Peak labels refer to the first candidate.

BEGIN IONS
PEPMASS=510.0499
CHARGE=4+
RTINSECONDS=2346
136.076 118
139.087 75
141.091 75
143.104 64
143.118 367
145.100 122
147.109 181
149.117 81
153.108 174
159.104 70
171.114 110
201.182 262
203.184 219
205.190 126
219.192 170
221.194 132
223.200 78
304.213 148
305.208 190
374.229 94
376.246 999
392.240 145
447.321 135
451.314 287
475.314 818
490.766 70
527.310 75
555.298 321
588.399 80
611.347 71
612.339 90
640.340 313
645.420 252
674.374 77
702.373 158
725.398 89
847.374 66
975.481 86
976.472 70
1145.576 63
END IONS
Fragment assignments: y1 451.314, y2(2+) 304.213, y5(2+) 490.766, y6(2+) 555.298, y8(2+) 640.340, y10(2+) 725.398, b1 376.246, b2 475.314, b3 588.399, b4 645.420, a2 447.321, int(IG-28) 143.118, int(IG) 171.114, intact tag 305.208
Top candidate: [+304.2054]-AVIGIGIEEEDRK[+304.2054]
Assignment confidence: very high
Also possible: nothing close
Elemental formula: C75[13C]14H153N23[15N]2O28; Intensity explained: 59%; Bond coverage: 9 of 12; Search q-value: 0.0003; Protein match: Pre-mRNA-processing factor 6 (PRPF6, A0A8C2NRB5)

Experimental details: Organism of origin: Capra hircus. The digest was prepared with trypsin. Spectrometer: Q Exactive HF.